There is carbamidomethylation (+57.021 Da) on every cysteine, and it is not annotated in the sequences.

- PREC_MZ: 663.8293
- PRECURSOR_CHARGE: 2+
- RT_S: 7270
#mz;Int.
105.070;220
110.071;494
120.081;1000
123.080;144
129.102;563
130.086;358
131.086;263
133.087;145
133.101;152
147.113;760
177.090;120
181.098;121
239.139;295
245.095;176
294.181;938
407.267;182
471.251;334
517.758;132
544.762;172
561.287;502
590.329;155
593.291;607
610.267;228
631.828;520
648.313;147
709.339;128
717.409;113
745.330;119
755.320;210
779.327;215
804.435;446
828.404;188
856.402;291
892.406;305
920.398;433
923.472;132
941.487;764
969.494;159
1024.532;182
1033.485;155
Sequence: (+27.99)-IPM(+15.99)HSYFIFK
P(correct): 90%
Modified residues: formylation on the N-terminus and oxidation on M3
Formula: C65H91N13O15S
Assigned peaks:
  120.081 Imm-F
  294.181 y2
  941.487 y7
  147.113 y1
  593.291 y9++
  129.102 y1-H2O
  110.071 Imm-H
  804.435 y6
  920.398 b7
  130.086 y1-NH3
  471.251 y7++
  892.406 a7
  239.139 b2
  856.402 b7-CH4SO
  610.267 b5
  755.320 b6-H2O
  407.267 y3
  1024.532 y8-CH4SO
  245.095 int. PM(+15.99)
  544.762 y8++
  1033.485 b8
  923.472 y7-H2O
  717.409 y5

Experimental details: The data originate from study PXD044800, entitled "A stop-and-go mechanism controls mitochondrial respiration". The sample derives from Saccharomyces cerevisiae. The sample: material: mitochondria. The protein sample was treated with trypsin for digestion. Spectra were acquired on Orbitrap Exploris 480.